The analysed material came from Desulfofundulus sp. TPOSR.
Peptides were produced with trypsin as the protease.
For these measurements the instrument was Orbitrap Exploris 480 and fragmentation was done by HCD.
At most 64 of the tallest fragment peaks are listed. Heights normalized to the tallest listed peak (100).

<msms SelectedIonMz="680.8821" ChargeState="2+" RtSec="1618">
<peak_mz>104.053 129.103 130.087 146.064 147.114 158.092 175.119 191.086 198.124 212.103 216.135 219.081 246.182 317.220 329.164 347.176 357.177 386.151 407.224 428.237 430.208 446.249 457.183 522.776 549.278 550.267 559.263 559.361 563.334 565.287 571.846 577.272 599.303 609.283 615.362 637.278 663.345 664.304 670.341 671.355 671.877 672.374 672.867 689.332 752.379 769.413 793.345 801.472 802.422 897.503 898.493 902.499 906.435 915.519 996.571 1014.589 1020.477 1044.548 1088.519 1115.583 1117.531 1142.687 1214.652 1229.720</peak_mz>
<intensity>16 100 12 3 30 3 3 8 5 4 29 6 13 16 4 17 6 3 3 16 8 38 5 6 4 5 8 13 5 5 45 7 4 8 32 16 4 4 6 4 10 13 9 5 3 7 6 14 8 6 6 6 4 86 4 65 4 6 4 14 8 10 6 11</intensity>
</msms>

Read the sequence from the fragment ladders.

With m/z 680.8821 and charge 2+, the precursor has a neutral mass of 1359.750 Da.

y series read C-terminus first; origin at water plus a proton (19.018):
y1 147.114: +128.096 = K
y2 246.182: +99.068 = V
y3 317.220: +71.038 = A
y 801.472: +484.252 = a stretch of undetermined residues
y 915.519: +114.047 = N
y 1014.589: +99.070 = V
y 1142.687: +128.098 = K
y 1229.720: +87.033 = S
From: last y ion; to: whole peptide (MH+); difference: 131.04 = M

b series, N-terminal residue first, counted from a proton (1.007):
b2 219.081: +218.074 = a gap, perhaps A + M(+15.99), or M + S
b3 347.176: +128.095 = K
b4 446.249: +99.073 = V
b6 689.332: +243.083 = a gap, perhaps D + Q, or E + N, or G + W
b7 802.422: +113.090 = L/I
b9 1044.548: +242.126 = a gap, perhaps E + L/I, or K + N
b10 1115.583: +71.035 = A
b11 1214.652: +99.069 = V
Subtract the last b ion from the whole peptide (MH+, less water): 128.09 = K

b 689.332 plus y 801.472 differs from the neutral mass plus two protons by 129.04 = E

Partial sequence: MSKVNEL[242.126]AVK. Each L may be isoleucine.

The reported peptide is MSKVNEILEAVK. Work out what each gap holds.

LE accounts for the 242.126 gap (calc. 242.127).
Calculated mass 1359.743 Da; observed 1359.750 Da.

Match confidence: 0.99
Labelled peaks: 104.053 [imm(M)], 129.103 [y1-H2O], 130.087 [y1-NH3], 147.114 [y1], 191.086 [a2], 198.124 [int(SK-H2O)], 216.135 [int(SK)], 219.081 [b2], 246.182 [y2], 317.220 [y3], 329.164 [b3-H2O], 347.176 [b3], 357.177 [int(NEI)], 428.237 [b4-H2O], 446.249 [b4], 522.776 [b9^2], 563.334 [y10-NH3^2], 571.846 [y10^2], 615.362 [y11^2], 671.877 [p-H2O^2], 672.374 [p-NH3^2], 689.332 [b6], 801.472 [y7], 802.422 [b7], 898.493 [y8-NH3], 915.519 [y8], 996.571 [y9-H2O], 1014.589 [y9], 1044.548 [b9], 1115.583 [b10], 1142.687 [y10], 1214.652 [b11], 1229.720 [y11]